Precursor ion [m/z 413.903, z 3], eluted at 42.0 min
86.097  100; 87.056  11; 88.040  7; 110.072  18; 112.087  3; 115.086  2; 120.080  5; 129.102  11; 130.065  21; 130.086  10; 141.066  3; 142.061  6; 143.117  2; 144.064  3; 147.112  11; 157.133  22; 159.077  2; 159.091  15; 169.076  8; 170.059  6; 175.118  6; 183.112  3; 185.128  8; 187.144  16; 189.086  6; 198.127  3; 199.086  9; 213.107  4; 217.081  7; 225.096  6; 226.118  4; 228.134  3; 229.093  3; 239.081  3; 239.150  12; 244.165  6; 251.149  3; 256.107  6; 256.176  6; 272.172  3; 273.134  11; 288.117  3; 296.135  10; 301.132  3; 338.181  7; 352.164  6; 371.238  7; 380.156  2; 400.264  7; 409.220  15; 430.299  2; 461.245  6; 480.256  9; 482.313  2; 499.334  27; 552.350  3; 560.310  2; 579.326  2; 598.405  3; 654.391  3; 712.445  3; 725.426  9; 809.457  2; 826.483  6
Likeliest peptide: NWINNVVRPK
Conf.: very strong
Molecular formula: C56H90N18O14 | Explained intensity: 45% | Backbone bonds with an ion: 8 of 9 | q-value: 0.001
Fragment assignments: Imm-L/I (86.097), a1 (87.056), Imm-R-NH3 (112.087), y1-H2O (129.102), y1-NH3 (130.086), y1 (147.112), Imm-W (159.091), int. IN (228.134), int. NN (229.093), y2 (244.165), int. VR (256.176), a2 (273.134), b2 (301.132), y3 (400.264), y4-NH3 (482.313), y4 (499.334), y5 (598.405), y6 (712.445), y7-NH3 (809.457), y7 (826.483)

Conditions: Species: Hyphomicrobium sp. MC8b. Proteins were cut into peptides with trypsin. Acquisition was done on Q Exactive HF.